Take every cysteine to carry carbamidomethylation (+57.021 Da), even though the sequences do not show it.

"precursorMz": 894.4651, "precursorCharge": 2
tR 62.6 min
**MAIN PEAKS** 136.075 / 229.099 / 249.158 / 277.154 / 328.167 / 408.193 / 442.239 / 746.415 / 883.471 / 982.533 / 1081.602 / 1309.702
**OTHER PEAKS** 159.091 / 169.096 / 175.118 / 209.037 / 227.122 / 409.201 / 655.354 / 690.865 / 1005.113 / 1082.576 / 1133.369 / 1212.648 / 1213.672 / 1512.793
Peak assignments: 277.154 = b2, 1309.702 = y12, 249.158 = a2, 136.075 = imm Y, 982.533 = y9, 746.415 = y7, 883.471 = y8, 328.167 = internal PMV, 229.099 = internal PM, 408.193 = b3, 442.239 = y8^2, 1081.602 = y10, 655.354 = y12^2, 1212.648 = y11, 175.118 = y1, 690.865 = y13^2, 169.096 = internal AP
Proposed peptides: {"YLMAPMVVHNSIVGTR": "99%"}
Modified residues: none
Mass error: -3.7 ppm
Explained intensity: 85%
Bond coverage: 9 of 15
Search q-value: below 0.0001
Protein: Putative Surface antigen D15 (NITMOv2_0725, A0A0K2G862)
Location: 65-80
Neutral mass: 1786.916 Da
Order not shown by the fragments: Y1-L2, N10-T15

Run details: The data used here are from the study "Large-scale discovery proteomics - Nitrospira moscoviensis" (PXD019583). Organism of origin: Nitrospira moscoviensis. The protein sample was treated with trypsin for digestion. Spectrometer: Q Exactive.